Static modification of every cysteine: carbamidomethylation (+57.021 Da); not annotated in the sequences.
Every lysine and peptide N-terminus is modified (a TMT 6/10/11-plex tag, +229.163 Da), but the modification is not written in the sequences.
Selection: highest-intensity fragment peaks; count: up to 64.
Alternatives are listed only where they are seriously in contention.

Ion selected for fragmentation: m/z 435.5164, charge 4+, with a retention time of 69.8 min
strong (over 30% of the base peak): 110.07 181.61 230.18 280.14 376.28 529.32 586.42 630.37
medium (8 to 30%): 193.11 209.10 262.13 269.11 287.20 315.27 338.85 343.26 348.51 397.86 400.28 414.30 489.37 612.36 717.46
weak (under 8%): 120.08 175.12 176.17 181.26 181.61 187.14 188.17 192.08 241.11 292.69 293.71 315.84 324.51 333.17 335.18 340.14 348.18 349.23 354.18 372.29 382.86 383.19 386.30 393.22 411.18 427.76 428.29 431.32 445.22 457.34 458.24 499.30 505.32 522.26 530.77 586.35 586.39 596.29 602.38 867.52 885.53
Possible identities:
1) LADTIAAHMPLK (prob. 99%)
Elemental formula: C73[13C]8H137N17[15N]2O20S
Calculated mass: 1738.0217 Da
Mass error: +8.5 ppm
Explained intensity: 53%
Bonds covered: 9 of 11
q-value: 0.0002
Protein match: Lon protease (lon, P0A9M0)
Measured neutral mass: 1738.036 Da
Order not fixed by the main ion series: I5-A7
Assigned peaks: imm(H) (110.07), y3^2+ (293.71), a1 (315.27), b1 (343.26), y1 (376.28), a2 (386.30), b2 (414.30), y5^2+ (427.76), y2 (489.37), b3 (529.32), y3 (586.42), a4 (602.38), b4-H2O (612.36), b4 (630.37), y4 (717.46), b7-H2O (867.52), b7 (885.53)

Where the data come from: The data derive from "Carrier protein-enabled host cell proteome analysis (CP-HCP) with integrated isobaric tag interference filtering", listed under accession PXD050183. Biological source: Escherichia coli. Sample conditions: strain: DH5-alpha; material: cell lysate digest; medium: LB broth. Proteins were digested with trypsin. Instrument: Orbitrap Fusion; fragmentation: HCD.